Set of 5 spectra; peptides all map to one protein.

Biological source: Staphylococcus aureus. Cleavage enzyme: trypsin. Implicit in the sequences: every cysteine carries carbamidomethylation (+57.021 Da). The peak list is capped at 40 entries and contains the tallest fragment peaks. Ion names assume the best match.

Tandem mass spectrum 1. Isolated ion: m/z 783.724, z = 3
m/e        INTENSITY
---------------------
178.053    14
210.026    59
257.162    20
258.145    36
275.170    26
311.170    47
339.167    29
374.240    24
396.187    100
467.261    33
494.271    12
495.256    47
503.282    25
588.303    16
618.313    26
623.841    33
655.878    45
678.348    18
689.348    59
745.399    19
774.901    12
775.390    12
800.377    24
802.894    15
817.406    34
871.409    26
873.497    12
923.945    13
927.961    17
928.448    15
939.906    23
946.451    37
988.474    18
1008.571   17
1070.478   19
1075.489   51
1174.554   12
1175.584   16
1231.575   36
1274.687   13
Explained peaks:
| m/z | ion |
|---|---|
| 275.170 | y2 |
| 374.240 | y3 |
| 503.282 | y4 |
| 618.313 | y5 |
| 689.348 | y6 |
| 817.406 | y7 |
| 946.451 | y8 |
| 1075.489 | y9 |
| 1174.554 | y10 |
| 1231.575 | y11 |
| 802.894 | y14 2+ |
| 871.409 | y15 2+ |
| 927.961 | y16 2+ |
| 339.167 | b4 |
| 396.187 | b5 |
| 495.256 | b6 |
| 745.399 | b8 |
| 873.497 | b9 |
| 494.271 | b10 2+ |
| 1175.584 | b12 |
| 588.303 | b12 2+ |
| 1274.687 | b13 |
| 923.945 | b18 2+ |
| 988.474 | b19 2+ |
| 257.162 | y2-H2O |
| 258.145 | y2-NH3 |
| 800.377 | y7-NH3 |
| 928.448 | y8-H2O |
| 311.170 | a4 |
| 467.261 | a6 |
Candidates, best first: {"[Gln->pyro-Glu]-QGGLGVIHKNMGVEEQADEVQK": "99%"}

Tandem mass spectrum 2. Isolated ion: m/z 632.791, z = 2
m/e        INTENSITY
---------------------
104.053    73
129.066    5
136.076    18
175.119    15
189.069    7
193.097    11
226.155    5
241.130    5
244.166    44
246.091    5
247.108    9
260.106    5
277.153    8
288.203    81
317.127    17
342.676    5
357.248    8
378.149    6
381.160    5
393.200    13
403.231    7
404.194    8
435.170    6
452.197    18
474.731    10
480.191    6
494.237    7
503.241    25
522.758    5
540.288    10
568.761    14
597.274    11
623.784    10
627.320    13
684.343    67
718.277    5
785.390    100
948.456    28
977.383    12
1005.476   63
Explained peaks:
| m/z | ion |
|---|---|
| 175.119 | y1 |
| 288.203 | y2 |
| 403.231 | y3 |
| 540.288 | y4 |
| 627.320 | y5 |
| 684.343 | y6 |
| 342.676 | y6 2+ |
| 785.390 | y7 |
| 393.200 | y7 2+ |
| 948.456 | y8 |
| 474.731 | y8 2+ |
| 1005.476 | y9 |
| 503.241 | y9 2+ |
| 568.761 | y10 2+ |
| 597.274 | y11 2+ |
| 129.066 | b2 |
| 260.106 | b3 |
| 317.127 | b4 |
| 480.191 | b5 |
| 977.383 | b10 |
| 494.237 | y9-H2O 2+ |
| 452.197 | a5 |
| 623.784 | precursor-H2O 2+ |
| 189.069 | int GM |
| 246.091 | int GMG |
| 104.053 | Imm-M |
| 136.076 | Imm-Y |
Candidates, best first: {"AGMGYTGSHDLR": "99%"}

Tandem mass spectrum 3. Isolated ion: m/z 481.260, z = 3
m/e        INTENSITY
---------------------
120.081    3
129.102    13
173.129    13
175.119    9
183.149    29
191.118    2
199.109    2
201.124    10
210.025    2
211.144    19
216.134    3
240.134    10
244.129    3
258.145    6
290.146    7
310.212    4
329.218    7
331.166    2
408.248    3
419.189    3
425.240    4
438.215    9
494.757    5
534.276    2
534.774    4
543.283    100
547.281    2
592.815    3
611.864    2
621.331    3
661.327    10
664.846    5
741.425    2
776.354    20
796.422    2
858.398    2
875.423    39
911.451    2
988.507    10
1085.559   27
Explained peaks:
| m/z | ion |
|---|---|
| 175.119 | y1 |
| 290.146 | y2 |
| 419.189 | y3 |
| 547.281 | y4 |
| 661.327 | y5 |
| 331.166 | y5 2+ |
| 776.354 | y6 |
| 875.423 | y7 |
| 438.215 | y7 2+ |
| 988.507 | y8 |
| 494.757 | y8 2+ |
| 1085.559 | y9 |
| 543.283 | y9 2+ |
| 592.815 | y10 2+ |
| 621.331 | y11 2+ |
| 664.846 | y12 2+ |
| 201.124 | b2 |
| 258.145 | b3 |
| 858.398 | y7-NH3 |
| 534.276 | y9-H2O 2+ |
| 534.774 | y9-NH3 2+ |
| 240.134 | b3-H2O |
| 173.129 | a2 |
| 183.149 | int PI-CO |
| 211.144 | int PI |
| 244.129 | int SGV |
| 310.212 | int VPI |
| 425.240 | int PIVD |
Candidates, best first: {"ISGVPIVDNKEDR": "99%"}

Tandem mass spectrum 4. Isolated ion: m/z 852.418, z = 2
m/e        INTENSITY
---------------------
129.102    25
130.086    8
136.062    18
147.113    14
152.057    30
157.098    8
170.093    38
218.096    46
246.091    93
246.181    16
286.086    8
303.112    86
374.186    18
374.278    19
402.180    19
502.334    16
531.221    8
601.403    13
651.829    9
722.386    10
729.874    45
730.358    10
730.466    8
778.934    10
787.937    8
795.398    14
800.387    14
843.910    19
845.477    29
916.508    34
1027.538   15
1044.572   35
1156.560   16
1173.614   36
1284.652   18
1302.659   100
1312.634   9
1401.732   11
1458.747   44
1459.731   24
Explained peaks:
| m/z | ion |
|---|---|
| 147.113 | y1 |
| 246.181 | y2 |
| 374.278 | y3 |
| 502.334 | y4 |
| 601.403 | y5 |
| 845.477 | y7 |
| 916.508 | y8 |
| 1044.572 | y9 |
| 1173.614 | y10 |
| 1302.659 | y11 |
| 651.829 | y11 2+ |
| 1401.732 | y12 |
| 1458.747 | y13 |
| 729.874 | y13 2+ |
| 795.398 | y14 2+ |
| 246.091 | b2 |
| 303.112 | b3 |
| 402.180 | b4 |
| 531.221 | b5 |
| 129.102 | y1-H2O |
| 130.086 | y1-NH3 |
| 1027.538 | y9-NH3 |
| 1284.652 | y11-H2O |
| 286.086 | b3-NH3 |
| 218.096 | a2 |
| 374.186 | a4 |
| 843.910 | precursor-NH3 2+ |
| 157.098 | int GV |
Candidates, best first: {"NMGVEEQADEVQKVK": "99%"}

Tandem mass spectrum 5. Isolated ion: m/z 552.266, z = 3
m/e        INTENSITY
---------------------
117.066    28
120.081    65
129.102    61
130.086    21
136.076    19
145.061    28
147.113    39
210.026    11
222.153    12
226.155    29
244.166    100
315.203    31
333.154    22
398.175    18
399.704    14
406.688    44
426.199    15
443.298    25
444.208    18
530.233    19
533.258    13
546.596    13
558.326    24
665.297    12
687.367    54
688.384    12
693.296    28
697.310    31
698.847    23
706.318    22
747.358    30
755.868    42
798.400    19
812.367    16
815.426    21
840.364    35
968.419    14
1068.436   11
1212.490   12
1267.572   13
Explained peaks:
| m/z | ion |
|---|---|
| 147.113 | y1 |
| 244.166 | y2 |
| 315.203 | y3 |
| 443.298 | y4 |
| 222.153 | y4 2+ |
| 558.326 | y5 |
| 687.367 | y6 |
| 815.426 | y7 |
| 698.847 | y11 2+ |
| 755.868 | y12 2+ |
| 533.258 | y13 3+ |
| 145.061 | b2 |
| 530.233 | b5 |
| 693.296 | b6 |
| 840.364 | b7 |
| 968.419 | b8 |
| 1212.490 | b10 |
| 706.318 | b12 2+ |
| 129.102 | y1-H2O |
| 130.086 | y1-NH3 |
| 226.155 | y2-H2O |
| 798.400 | y7-NH3 |
| 399.704 | y7-NH3 2+ |
| 747.358 | y12-NH3 2+ |
| 697.310 | b12-H2O 2+ |
| 117.066 | a2 |
| 665.297 | a6 |
| 812.367 | a7 |
| 546.596 | precursor-NH3 3+ |
| 444.208 | int EDKA |
| 120.081 | Imm-F |
| 136.076 | Imm-Y |
Candidates, best first: {"GSNDRYFQEDKAPK": "99%"}

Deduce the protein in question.
Inosine-5'-monophosphate dehydrogenase (guaB, P65169).

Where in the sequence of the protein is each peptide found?
QGGLGVIHKNMGVEEQADEVQK (66-87), NMGVEEQADEVQKVK (75-89), ISGVPIVDNKEDR (120-132), GSNDRYFQEDKAPK (399-412), AGMGYTGSHDLR (442-453).

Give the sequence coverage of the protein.
63 of 488 residues (13%).